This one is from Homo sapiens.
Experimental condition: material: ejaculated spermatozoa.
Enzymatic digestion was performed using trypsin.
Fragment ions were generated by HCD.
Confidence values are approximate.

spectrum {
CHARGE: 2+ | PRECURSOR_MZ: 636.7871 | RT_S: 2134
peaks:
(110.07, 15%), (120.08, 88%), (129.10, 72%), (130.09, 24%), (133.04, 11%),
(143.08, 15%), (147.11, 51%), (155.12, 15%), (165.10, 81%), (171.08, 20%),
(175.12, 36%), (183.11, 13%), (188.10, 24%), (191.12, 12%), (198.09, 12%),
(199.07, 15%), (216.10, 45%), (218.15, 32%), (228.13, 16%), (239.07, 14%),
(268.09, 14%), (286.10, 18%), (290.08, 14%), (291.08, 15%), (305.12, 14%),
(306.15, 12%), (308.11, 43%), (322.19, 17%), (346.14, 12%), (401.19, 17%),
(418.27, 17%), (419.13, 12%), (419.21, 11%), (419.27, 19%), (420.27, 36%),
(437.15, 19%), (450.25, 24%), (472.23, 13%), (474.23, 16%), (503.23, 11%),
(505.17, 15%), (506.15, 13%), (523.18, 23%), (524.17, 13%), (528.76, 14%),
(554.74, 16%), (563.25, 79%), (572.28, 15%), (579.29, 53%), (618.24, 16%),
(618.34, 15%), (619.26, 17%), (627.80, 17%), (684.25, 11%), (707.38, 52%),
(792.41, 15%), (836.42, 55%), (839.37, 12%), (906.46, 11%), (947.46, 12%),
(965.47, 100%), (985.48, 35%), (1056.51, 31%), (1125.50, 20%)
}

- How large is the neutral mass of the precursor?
  1271.560 Da = 2 × (m/z − 1.00728).

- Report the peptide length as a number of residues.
  The peptide is 9 residues long.

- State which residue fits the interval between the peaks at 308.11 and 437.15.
  For a gap of 129.04, the match is glutamate (E), with residue mass 129.04.

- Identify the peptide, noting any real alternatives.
  FC(cam)EEKEQFR
Assignment confidence: 99%

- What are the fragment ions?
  {"y7": 965.47, "F immonium": 120.08, "y8^2": 563.25, "y6": 836.42, "y4": 579.29, "y5": 707.38, "b2": 308.11, "y1": 175.12, "y3": 450.25, "y8": 1125.50, "b3": 437.15, "y2": 322.19, "y8-NH3^2": 554.74, "y7-H2O^2": 474.23, "y7-H2O": 947.46, "internal C(cam)EE": 419.13, "C(cam) immonium": 133.04}

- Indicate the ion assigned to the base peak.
  m/z 965.47 = y7; the last 7 residues (EEKEQFR), charge 1+.

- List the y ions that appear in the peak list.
  y1, y2, y3, y4, y5, y6, y7 and y8.

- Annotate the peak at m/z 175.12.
  mz=175.12; ion=y1; description=the last residue (R), charge 1+

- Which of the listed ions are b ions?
  b2 and b3.